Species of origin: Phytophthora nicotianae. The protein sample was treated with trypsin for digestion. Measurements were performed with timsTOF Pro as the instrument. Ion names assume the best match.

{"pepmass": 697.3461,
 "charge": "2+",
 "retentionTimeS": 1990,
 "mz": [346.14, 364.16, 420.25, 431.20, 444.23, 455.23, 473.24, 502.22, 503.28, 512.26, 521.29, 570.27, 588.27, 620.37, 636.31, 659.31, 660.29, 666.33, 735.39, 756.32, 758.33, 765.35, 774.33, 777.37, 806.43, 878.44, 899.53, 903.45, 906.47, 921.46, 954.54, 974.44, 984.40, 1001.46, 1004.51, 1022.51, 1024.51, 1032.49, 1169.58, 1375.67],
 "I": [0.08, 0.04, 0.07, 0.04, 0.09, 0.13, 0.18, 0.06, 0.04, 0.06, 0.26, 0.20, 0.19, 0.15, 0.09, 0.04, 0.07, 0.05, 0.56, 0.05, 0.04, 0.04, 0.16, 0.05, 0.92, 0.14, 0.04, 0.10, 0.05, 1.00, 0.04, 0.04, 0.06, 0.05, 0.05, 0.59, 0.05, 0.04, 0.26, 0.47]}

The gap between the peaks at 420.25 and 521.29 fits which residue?
The gap comes to 101.04. The residue that fits is threonine (T), residue mass 101.05.

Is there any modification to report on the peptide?
The answer is yes: cyclisation to pyroglutamate on the N-terminus.

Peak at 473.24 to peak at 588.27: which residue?
They sit 115.03 apart, and that matches aspartate (D) (residue mass 115.03).

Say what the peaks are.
{"420.25": "y(4)+", "521.29": "y(5)+", "620.37": "y(6)+", "735.39": "y(7)+", "806.43": "y(8)+", "921.46": "y(9)+", "1022.51": "y(10)+", "1169.58": "y(11)+", "473.24": "b(4)+", "588.27": "b(5)+", "659.31": "b(6)+", "774.33": "b(7)+", "974.44": "b(9)+", "503.28": "y(5)-H2O+", "903.45": "y(9)-H2O+", "1004.51": "y(10)-H2O+", "455.23": "b(4)-H2O+", "570.27": "b(5)-H2O+", "756.32": "b(7)-H2O+"}

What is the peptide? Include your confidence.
{"(-17.03)-QLFTDADVTTATK": "99%"}